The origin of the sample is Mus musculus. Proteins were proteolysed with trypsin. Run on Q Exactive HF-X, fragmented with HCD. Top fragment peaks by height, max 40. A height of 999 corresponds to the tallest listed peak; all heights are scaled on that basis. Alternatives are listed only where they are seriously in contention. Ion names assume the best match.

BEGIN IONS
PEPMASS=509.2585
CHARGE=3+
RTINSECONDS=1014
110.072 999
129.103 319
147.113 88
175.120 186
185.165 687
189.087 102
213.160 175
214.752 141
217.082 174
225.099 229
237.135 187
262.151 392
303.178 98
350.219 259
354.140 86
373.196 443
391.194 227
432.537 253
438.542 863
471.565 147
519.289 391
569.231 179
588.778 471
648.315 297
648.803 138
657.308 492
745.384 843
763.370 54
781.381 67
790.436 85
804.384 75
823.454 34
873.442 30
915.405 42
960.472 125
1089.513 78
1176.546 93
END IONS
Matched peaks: 175.120: y1 +R; 262.151: y2 +S; 391.194: y3 +E; 519.289: y4 +K; 745.384: y6 +PE; 373.196: y6++; 873.442: y7 +Q; 960.472: y8 +S; 1089.513: y9 +E; 1176.546: y10 +S; 588.778: y10++; 657.308: y11++ +H; 438.542: y11+++; 471.565: y12+++ +V; 213.160: b2 +IV; 350.219: b3 +H; 781.381: b7; 763.370: b7-H2O; 185.165: a2; 189.087: int SE-CO; 217.082: int SE; 225.099: int HS; 237.135: int VH; 354.140: int HSE; 110.072: imm H
Leading candidate: IVHSESQPEKESR
Assignment confidence: very strong
Competing matches: none
Mods: none | Precursor error: +0.3 ppm | Intensity explained: 82% | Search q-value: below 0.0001 | Organism: Mus musculus | Neutral mass: 1524.754 Da